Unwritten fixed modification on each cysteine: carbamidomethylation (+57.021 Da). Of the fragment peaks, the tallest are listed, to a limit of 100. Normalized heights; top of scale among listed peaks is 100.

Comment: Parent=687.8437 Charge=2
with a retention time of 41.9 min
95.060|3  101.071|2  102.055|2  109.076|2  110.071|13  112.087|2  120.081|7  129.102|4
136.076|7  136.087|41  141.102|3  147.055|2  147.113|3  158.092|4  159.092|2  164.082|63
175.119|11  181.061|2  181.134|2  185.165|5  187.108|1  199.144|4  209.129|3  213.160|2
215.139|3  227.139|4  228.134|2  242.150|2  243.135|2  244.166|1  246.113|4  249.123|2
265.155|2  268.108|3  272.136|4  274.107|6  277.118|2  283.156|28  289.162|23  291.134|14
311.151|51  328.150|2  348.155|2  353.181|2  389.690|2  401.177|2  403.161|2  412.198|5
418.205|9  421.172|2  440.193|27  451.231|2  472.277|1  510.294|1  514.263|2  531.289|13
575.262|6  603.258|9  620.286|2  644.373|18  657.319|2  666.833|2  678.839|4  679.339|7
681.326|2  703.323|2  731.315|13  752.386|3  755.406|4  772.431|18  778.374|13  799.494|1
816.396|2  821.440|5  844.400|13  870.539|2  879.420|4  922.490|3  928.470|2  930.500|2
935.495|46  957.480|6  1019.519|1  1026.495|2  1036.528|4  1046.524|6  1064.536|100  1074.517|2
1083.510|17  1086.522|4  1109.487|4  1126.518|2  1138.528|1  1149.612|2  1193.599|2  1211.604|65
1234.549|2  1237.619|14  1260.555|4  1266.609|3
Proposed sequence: [Delta:H(2)C(2)]-HFEYQLLEGGR
Match confidence: fairly high
Modified residues: an acetaldehyde adduct on the N-terminus
Error: +0.0 ppm
Bond coverage: 9 of 10
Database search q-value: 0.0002
Precursor neutral mass: 1373.673 Da
Peak identities:
- y1, 175.119
- y3, 289.162
- y4, 418.205
- y5, 531.289
- y6, 644.373
- y7, 772.431
- y8, 935.495
- y9, 1064.536
- y10, 1211.604
- b1, 164.082
- b2, 311.151
- b3, 440.193
- b4, 603.258
- b5, 731.315
- b6, 844.400
- b7, 957.480
- b8, 1086.522
- y1-NH3, 158.092
- y3-NH3, 272.136
- y4-NH3, 401.177
- y5-NH3, 514.263
- y7-NH3, 755.406
- y9-H2O, 1046.524
- y10-H2O, 1193.599
- b9-NH3, 1126.518
- a1, 136.087
- a2, 283.156
- a3, 412.198
- a4, 575.262
- a5, 703.323
- precursor-H2O^2+, 678.839
- internal LE-CO, 215.139
- internal QL, 242.150
- internal LE, 243.135
- internal FE-CO, 249.123
- internal FE, 277.118
- internal EYQ-H2O, 403.161
- internal EYQ, 421.172
- Q immonium, 101.071
- E immonium, 102.055
- H immonium, 110.071
- R-NH3 immonium, 112.087
- F immonium, 120.081
- Y immonium, 136.076

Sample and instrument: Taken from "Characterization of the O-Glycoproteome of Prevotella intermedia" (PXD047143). This one is from Prevotella intermedia ATCC 25611 = DSM 20706. Sample conditions: strain: ATCC 25611. Protease used: trypsin. Measurements were performed with Orbitrap Fusion Lumos as the instrument.